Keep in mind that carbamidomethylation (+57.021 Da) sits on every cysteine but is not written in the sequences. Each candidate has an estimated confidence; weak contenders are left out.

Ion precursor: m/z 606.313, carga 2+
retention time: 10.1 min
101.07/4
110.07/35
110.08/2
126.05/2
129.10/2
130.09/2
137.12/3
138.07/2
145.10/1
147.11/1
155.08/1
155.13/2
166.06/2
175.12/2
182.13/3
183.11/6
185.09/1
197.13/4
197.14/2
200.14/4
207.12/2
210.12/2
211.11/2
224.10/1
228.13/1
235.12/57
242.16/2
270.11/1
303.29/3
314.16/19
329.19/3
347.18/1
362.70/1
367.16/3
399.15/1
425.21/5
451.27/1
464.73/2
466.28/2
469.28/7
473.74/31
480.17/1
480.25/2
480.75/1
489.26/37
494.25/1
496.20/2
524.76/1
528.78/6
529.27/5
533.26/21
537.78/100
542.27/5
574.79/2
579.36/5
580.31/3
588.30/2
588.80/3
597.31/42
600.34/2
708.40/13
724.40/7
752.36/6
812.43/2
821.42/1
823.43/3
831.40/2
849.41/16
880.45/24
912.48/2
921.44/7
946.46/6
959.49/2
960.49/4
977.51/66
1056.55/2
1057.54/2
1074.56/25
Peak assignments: 147.11 y1, 466.28 y3, 579.36 y4, 708.40 y5, 823.43 y6, 880.45 y7, 977.51 y8, 489.26 y8²⁺, 1074.56 y9, 537.78 y9²⁺, 235.12 b2, 533.26 b9²⁺, 129.10 y1-H2O, 130.09 y1-NH3, 959.49 y8-H2O, 960.49 y8-NH3, 480.25 y8-H2O²⁺, 480.75 y8-NH3²⁺, 1056.55 y9-H2O, 1057.54 y9-NH3, 528.78 y9-H2O²⁺, 529.27 y9-NH3²⁺, 314.16 b3-H2O, 207.12 a2, 597.31 precursor-H2O²⁺, 155.08 internal PG, 270.11 internal PGD, 367.16 internal PPGD, 399.15 internal PGDE, 496.20 internal PPGDE, 110.07 H immonium
Leading candidate: HPPGDEIYRK
Estimated confidence: 99%
Precursor neutral mass: 1210.611 Da

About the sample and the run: The sample originates from Homo sapiens. Sample details: strain: HEK293; material: cells; extract: total proteome; method: SILAC labelling; fraction: 12. Protease used: trypsin. Frag. method: HCD.